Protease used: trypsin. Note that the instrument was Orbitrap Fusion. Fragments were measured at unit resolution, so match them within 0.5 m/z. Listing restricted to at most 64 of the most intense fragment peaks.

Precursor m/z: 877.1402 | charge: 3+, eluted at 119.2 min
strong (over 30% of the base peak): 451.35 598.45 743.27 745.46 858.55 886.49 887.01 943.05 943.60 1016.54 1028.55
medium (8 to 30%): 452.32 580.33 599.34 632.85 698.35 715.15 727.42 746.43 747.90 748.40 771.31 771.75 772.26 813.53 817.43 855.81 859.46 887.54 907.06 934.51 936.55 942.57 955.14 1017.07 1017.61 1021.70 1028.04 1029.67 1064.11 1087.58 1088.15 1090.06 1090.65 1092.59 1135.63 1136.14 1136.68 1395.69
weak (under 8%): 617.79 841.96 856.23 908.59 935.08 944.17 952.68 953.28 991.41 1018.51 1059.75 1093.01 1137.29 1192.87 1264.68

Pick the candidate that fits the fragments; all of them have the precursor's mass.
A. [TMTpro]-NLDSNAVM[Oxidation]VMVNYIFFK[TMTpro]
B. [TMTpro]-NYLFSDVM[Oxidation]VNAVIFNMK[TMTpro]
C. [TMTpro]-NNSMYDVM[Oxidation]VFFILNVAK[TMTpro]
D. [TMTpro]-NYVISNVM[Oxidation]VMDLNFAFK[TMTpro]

Select A ([TMTpro]-NLDSNAVM[Oxidation]VMVNYIFFK[TMTpro]). In terms of matched b and y ions, the counts are 11 for A, 1 for B, 3 for C and 2 for D.

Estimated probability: 0.98
Peaks accounted for:
| m/z | ion |
|---|---|
| 451.35 | y1 |
| 452.32 | y1 isotope |
| 580.33 | y2-18 |
| 598.45 | y2 |
| 599.34 | y2 isotope |
| 617.79 | y7^2+ |
| 632.85 | b9^2+ |
| 698.35 | b10^2+ |
| 727.42 | y3-18 |
| 745.46 | y3 |
| 746.43 | y3 isotope |
| 747.90 | b11^2+ |
| 856.23 | y11^2+ |
| 858.55 | y4 |
| 859.46 | y4 isotope |
| 886.49 | b13^2+ |
| 943.05 | b14^2+ |
| 1016.54 | b15^2+ |
| 1021.70 | y5 |
| 1090.06 | b16^2+ |
| 1135.63 | y6 |
| 1264.68 | b9 |
| 1395.69 | b10 |